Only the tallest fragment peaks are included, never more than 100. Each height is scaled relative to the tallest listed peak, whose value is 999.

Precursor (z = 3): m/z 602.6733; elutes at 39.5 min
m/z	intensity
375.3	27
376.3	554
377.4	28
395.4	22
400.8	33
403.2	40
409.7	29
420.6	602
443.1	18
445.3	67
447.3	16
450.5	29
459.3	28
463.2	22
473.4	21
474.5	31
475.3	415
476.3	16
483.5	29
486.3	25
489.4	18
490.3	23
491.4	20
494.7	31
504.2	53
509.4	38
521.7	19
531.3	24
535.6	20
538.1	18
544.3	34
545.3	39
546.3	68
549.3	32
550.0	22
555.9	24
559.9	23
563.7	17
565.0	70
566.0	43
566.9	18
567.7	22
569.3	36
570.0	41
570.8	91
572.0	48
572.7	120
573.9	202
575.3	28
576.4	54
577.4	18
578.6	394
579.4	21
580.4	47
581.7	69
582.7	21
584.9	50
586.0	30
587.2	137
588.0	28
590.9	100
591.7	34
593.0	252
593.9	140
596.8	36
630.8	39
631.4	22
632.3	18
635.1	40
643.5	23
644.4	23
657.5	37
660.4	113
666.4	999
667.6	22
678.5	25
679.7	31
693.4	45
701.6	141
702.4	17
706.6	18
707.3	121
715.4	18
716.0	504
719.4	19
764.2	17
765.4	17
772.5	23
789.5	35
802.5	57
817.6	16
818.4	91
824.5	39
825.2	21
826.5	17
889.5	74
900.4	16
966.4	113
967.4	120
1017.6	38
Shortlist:
1. [+229.1629]-ESVSSVAQENAVK[+229.1629]: very strong, 99%
PTMs: a TMT 6/10/11-plex tag on the N-terminus and a TMT 6/10/11-plex tag on K13 | Intensity explained: 42% | Bonds covered: 9 of 12
Peak labels:
b11^2+ 666.4
y1 376.3
b12^2+ 716.0
y2 475.3
b9^2+ 573.9
y4 660.4
b6 818.4
b7 889.5
y3 546.3
b3 545.3
b8 1017.6
y5 789.5
y8^2+ 544.3
y1 isotope 377.4
y2 isotope 476.3

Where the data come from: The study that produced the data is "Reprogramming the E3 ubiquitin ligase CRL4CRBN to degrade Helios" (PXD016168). The origin of the sample is Homo sapiens. Sample details: run type: fraction series; strain: Jurkat; material: cells; health: T-cell acute lymphoblastic leukemia cell line; time: 4 hours; tmt channels: vehicle (DMSO) x3, ALV1 1 µM, ALV2 1 µM; fraction: 3. Protein digestion was performed with trypsin. Acquisition: CID on Orbitrap Fusion Lumos. Fragments were measured at unit resolution, so match them within 0.5 m/z.